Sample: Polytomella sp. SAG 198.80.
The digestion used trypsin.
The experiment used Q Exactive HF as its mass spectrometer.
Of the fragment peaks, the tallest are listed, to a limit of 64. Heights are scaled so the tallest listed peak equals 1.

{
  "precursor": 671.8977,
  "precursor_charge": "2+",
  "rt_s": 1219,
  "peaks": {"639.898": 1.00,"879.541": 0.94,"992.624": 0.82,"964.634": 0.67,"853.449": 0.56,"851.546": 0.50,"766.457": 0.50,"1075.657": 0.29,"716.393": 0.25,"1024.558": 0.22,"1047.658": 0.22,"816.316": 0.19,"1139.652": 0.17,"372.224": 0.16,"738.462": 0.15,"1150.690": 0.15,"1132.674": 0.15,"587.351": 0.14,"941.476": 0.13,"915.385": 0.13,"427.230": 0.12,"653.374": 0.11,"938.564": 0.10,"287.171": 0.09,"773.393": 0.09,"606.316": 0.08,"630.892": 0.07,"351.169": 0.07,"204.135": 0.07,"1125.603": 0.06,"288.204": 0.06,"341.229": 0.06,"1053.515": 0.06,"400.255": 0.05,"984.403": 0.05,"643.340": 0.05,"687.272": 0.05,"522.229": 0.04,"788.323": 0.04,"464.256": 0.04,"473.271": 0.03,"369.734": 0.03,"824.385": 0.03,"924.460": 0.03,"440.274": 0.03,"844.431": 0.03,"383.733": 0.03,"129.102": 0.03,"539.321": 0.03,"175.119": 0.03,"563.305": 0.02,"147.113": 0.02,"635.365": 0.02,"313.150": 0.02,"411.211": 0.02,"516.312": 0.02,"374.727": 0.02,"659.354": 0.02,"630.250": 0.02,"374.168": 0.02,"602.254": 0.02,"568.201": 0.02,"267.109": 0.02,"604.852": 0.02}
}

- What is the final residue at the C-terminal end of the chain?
  Lysine, i.e. K.

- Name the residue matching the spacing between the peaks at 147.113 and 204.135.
  Difference 57.022, in line with glycine (G) (residue mass 57.021).

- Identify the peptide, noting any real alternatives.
  ALRPQSIILM(+15.99)GK
Estimated probability: 0.99

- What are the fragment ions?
  y1-H2O 129.10
y1 147.11
y2 204.14
y3-CH4SO 287.17
internal PQS 313.15
b3 341.23
y3 351.17
b7-H2O(2+) 374.73
b7(2+) 383.73
y4-CH4SO 400.26
b8(2+) 440.27
y4 464.26
internal PQSII 539.32
b6-H2O 635.37
precursor-CH4SO(2+) 639.90
b6 653.37
a7 738.46
b7 766.46
a8 851.55
b8 879.54
y9-CH4SO 938.56
a9 964.63
b9 992.62
b10-CH4SO 1075.66
b10 1139.65
Further peaks fit a co-eluting peptide: FTDEHGEVC(+57.02)PANWTPGAK, charge 3, m/z 672.64; its peaks: y4 372.22, y5 473.27, b5 630.25, y6 659.35, b6 687.27, y7 773.39, b7 816.32, y8 844.43, b8 915.39